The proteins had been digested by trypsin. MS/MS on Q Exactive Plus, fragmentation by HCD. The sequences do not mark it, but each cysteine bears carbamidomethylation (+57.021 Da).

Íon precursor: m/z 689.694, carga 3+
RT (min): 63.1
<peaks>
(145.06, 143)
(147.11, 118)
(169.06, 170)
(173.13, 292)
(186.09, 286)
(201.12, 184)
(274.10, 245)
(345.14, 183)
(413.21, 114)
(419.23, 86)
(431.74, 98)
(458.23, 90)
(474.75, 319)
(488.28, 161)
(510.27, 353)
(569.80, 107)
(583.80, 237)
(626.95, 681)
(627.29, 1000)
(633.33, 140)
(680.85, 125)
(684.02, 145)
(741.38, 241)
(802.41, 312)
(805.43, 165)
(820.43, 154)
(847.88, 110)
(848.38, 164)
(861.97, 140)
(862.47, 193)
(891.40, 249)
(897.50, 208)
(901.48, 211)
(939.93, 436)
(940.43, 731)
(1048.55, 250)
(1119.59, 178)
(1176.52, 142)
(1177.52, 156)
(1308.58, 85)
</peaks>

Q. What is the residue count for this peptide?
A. The peptide has 18 residues.

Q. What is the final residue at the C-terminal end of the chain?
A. K = lysine.

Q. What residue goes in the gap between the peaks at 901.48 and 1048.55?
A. The gap comes to 147.07. The residue that fits is phenylalanine (F), residue mass 147.07.

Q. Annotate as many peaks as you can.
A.
147.11 → y1 +K
413.21 → y3 +HE
802.41 → y6 +IFE
901.48 → y7 +V
1048.55 → y8 +F
1119.59 → y9 +A
741.38 → y12^2+ +PHQ
805.43 → y13^2+ +K
861.97 → y14^2+ +L
897.50 → y15^2+ +A
145.06 → b2 +SG
274.10 → b3 +E
345.14 → b4 +A
820.43 → b8
474.75 → b9^2+ +Q
510.27 → b10^2+ +A
583.80 → b11^2+ +F
633.33 → b12^2+ +V
684.02 → parent-17^3+
862.47 → y14^2+ M+1

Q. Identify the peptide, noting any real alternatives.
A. SGEALKPHQAFVIFEHEK (near certain)